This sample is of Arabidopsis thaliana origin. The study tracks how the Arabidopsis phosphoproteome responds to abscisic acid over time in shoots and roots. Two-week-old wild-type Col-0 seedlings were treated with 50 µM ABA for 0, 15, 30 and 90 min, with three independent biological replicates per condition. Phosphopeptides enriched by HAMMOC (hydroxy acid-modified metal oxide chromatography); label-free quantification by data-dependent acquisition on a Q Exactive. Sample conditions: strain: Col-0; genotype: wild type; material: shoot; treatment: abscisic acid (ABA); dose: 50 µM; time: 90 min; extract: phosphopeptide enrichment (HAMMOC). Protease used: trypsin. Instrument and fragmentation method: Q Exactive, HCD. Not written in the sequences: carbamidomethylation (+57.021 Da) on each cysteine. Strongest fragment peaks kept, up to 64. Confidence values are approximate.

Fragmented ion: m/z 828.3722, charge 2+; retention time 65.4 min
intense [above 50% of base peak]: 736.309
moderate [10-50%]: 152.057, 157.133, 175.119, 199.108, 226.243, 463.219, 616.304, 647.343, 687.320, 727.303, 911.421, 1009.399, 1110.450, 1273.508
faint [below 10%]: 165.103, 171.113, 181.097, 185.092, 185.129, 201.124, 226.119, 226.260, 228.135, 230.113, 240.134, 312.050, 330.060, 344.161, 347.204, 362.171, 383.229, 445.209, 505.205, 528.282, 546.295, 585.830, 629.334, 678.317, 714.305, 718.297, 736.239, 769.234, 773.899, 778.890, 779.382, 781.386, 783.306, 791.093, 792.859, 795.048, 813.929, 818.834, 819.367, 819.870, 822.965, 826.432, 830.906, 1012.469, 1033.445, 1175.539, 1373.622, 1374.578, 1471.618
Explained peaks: y1 175.119; y3 347.204; y6 616.304; y7 783.306; y9 1009.399; y9^2 505.205; y10 1110.450; y11 1273.508; y13 1471.618; y13^2 736.309; y14^2 792.859; b2 185.129; b4 383.229; b5 546.295; b6 647.343; y4-17 445.209; y9-98 911.421; y10-98 1012.469; y11-98 1175.539; y13-98 1373.622; y13-98^2 687.320; y13-18^2 727.303; b5-18 528.282; b6-18 629.334; a2 157.133; parent-98^2 779.382; parent-18^2 819.367; int. PT-28 171.113; int. PT-18 181.097; int. PT 199.108; int. PTY-18 344.161; int. PTY 362.171; int. PTYT 463.219; parent-18^2+i 819.870
Proposed peptide: ALPTYTPES[Phospho]PGDATR (confidence 99%)
Monoisotopic mass: 1654.7240 Da
Explained intensity: 75%
Cleavages seen: 9 of 14
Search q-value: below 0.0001
Observed mass: 1654.730 Da
Residues the ladder does not order: P3-T4, P7-E8, P10-D12, A13-T14